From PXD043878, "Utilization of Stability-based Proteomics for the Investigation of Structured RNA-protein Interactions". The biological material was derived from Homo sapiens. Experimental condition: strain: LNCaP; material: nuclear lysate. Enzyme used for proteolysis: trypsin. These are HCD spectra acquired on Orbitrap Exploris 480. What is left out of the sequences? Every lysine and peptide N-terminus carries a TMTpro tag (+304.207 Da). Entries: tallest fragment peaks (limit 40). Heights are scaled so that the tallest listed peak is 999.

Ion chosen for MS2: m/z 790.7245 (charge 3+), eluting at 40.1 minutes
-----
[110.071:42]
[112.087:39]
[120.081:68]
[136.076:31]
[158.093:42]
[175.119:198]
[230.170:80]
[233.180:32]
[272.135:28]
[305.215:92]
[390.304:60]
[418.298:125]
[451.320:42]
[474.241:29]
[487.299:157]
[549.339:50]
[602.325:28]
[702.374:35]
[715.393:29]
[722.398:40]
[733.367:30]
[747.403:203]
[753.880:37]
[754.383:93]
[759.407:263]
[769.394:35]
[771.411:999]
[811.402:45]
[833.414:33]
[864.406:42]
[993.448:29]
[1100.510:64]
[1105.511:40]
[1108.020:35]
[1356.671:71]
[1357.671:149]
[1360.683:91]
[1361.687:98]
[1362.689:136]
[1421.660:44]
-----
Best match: EREMVATQQEMMDAQLR
Match probability: 0.90
Mods: only the fixed ones
Theoretical neutral mass: 2369.1462 Da
Intensity explained: 30%
Backbone bonds with an ion: 7 of 16
Neutral mass: 2369.152 Da
Interpreted peaks:
175.119: y1
487.299: y4
1362.689: b9-NH3 2nd isotope
1361.687: b9-NH3 isotope
305.215: intact tag
1360.683: b9-NH3
1421.660: y12
158.093: y1-NH3
864.406: y7
112.087: immonium R-NH3
753.880: b10++
702.374: b3-NH3
833.414: b4-NH3
733.367: y6
993.448: y8
602.325: y5